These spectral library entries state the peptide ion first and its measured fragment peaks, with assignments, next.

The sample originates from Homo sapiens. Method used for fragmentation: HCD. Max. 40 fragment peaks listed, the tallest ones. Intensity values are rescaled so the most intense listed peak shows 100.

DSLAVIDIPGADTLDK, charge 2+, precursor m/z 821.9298
BEGIN PEAKS
816.4088, 100 [y8]
387.1872, 61 [b4]
1157.6039, 49 [y11]
316.1499, 36 [b3]
1044.5216, 35 [y10]
298.1395, 31 [b3-18]
1074.4478, 26
543.3248, 25
486.2563, 25 [b5]
929.4929, 23 [y9]
1256.6736, 17 [y12]
670.3046, 15
120.0811, 12
476.2711, 10 [y4]
786.4155, 10
185.1286, 9 [LA internal]
320.1603, 8
1059.5065, 8
468.2458, 8 [b5-18]
570.3014, 7 [y11-18^2+]
671.3922, 7
458.2642, 7 [y4-18]
798.4058, 7 [y8-18]
157.1333, 7 [LA-28 internal]
272.1627, 6 [SLA internal]
542.3060, 6
203.0663, 6 [b2]
341.1443, 6 [PGAD internal]
1327.6953, 6
944.4793, 6
399.2236, 5 [AVID internal]
1203.5356, 5
136.0759, 5
1073.4828, 5
441.2236, 5
270.1439, 5
714.3672, 5 [b7]
555.2776, 5 [PGADTL internal]
654.3556, 5
147.1128, 4 [y1]
END PEAKS
Certainty: 99%

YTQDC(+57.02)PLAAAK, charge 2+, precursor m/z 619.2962
BEGIN PEAKS
136.0755, 100 [immonium Y]
237.1227, 54 [a2]
256.1284, 50
570.3593, 50 [y6]
845.4153, 47 [y8]
327.1652, 42
192.1015, 36
768.3997, 33
398.2023, 31
973.4718, 30 [y9]
101.0711, 29 [immonium Q]
147.1125, 28 [y1]
730.3888, 27 [y7]
839.4334, 25
185.0916, 24
265.1174, 22 [b2]
360.2230, 22 [y4]
910.4708, 21
129.1021, 21 [y1-18]
478.2360, 21 [y9-18^2+]
86.0968, 21 [immonium L/I]
133.0427, 20 [immonium C(cam)]
956.4445, 20 [y9-17]
289.1869, 18 [y3]
640.3398, 17
218.1493, 16 [y2]
110.0715, 15
230.1130, 14 [TQ internal]
130.0862, 12 [y1-17]
687.2517, 12
1074.5127, 11 [y10]
247.1082, 10 [b2-18]
119.0813, 10
143.0816, 10 [AA internal]
583.3181, 9
175.1186, 9
469.2408, 8
711.3725, 8
981.5052, 8
610.2917, 8 [prec-18^2+]
END PEAKS
Certainty: 99%